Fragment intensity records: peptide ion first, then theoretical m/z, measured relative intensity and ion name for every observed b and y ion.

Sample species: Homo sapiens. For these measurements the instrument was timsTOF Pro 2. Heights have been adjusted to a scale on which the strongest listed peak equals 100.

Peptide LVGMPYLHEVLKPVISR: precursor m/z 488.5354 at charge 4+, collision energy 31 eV
{"mz": 375.235, "i": 61} (y(3))
{"mz": 474.303, "i": 43} (y(4))
{"mz": 520.827, "i": 50} (y(9)++)
{"mz": 571.356, "i": 69} (y(5))
{"mz": 589.356, "i": 57} (y(10)++)
{"mz": 645.898, "i": 56} (y(11)++)
{"mz": 699.451, "i": 35} (y(6))
{"mz": 727.430, "i": 46} (y(12)++)
{"mz": 775.956, "i": 100} (y(13)++)
{"mz": 812.535, "i": 42} (y(7))
{"mz": 841.477, "i": 70} (y(14)++)
{"mz": 869.987, "i": 42} (y(15)++)
{"mz": 911.481, "i": 5} (b(8))
{"mz": 911.604, "i": 49} (y(8))
{"mz": 1040.646, "i": 36} (y(9))
{"mz": 1177.705, "i": 35} (y(10))
{"mz": 1290.789, "i": 24} (y(11))

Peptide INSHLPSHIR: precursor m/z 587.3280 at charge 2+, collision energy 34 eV
{"mz": 452.225, "i": 100} (b(4))
{"mz": 565.309, "i": 58} (b(5))
{"mz": 609.347, "i": 78} (y(5))
{"mz": 722.431, "i": 65} (y(6))
{"mz": 946.522, "i": 20} (y(8))

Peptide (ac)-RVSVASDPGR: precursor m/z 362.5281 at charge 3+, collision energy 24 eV
{"mz": 266.130, "i": 65} (y(5)++)
{"mz": 379.196, "i": 69} (b(7)++)
{"mz": 385.219, "i": 100} (b(3))
{"mz": 484.288, "i": 83} (b(4))
{"mz": 701.358, "i": 39} (y(7))
{"mz": 757.384, "i": 43} (b(7))
{"mz": 887.458, "i": 55} (y(9))